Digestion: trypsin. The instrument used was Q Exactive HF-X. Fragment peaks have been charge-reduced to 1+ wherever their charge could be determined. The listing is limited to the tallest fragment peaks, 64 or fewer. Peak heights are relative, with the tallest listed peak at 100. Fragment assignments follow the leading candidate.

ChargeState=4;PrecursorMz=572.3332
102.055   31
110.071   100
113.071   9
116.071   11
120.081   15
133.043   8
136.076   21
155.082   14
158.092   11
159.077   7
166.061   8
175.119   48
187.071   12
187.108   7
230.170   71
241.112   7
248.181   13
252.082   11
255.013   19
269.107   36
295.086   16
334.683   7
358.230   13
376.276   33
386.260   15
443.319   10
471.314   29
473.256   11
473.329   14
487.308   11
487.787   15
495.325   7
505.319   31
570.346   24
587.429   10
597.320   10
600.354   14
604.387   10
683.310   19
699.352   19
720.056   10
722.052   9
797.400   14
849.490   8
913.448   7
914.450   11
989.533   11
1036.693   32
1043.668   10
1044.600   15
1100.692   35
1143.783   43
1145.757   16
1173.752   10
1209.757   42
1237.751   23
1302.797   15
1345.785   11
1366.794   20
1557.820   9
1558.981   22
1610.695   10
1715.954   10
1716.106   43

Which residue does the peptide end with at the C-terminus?
Residue: lysine (K).

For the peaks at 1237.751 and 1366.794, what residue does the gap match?
Gap: 129.043 | Match: glutamate (E) | Residue mass: 129.043

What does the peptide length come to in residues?
15 residues.

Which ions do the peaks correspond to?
{"376.276": "y1", "505.319": "y2", "604.387": "y3", "849.490": "y6", "587.429": "b1", "1043.668": "b5", "1100.692": "b6", "1237.751": "b7", "1366.794": "b8", "487.308": "y2-H2O", "1036.693": "b6-CH4SO", "1173.752": "b7-CH4SO", "1302.797": "b8-CH4SO", "1209.757": "a7", "102.055": "E immonium", "110.071": "H immonium", "230.170": "intact tag"}

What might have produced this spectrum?
(tmt)-K(tmt)PM(ox)VLGHEASGTVEK(tmt)
Assignment confidence: 99%
Competing matches: none found

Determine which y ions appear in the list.
y1, y2, y3 and y6.

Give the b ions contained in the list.
b1, b5, b6, b7 and b8.

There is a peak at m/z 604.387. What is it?
Assignment for m/z 604.387: y3, i.e. the last 3 residues (VEK), charge 1+.

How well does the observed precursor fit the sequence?
Calculation gives m/z 572.3328, hence an error of +0.7 ppm.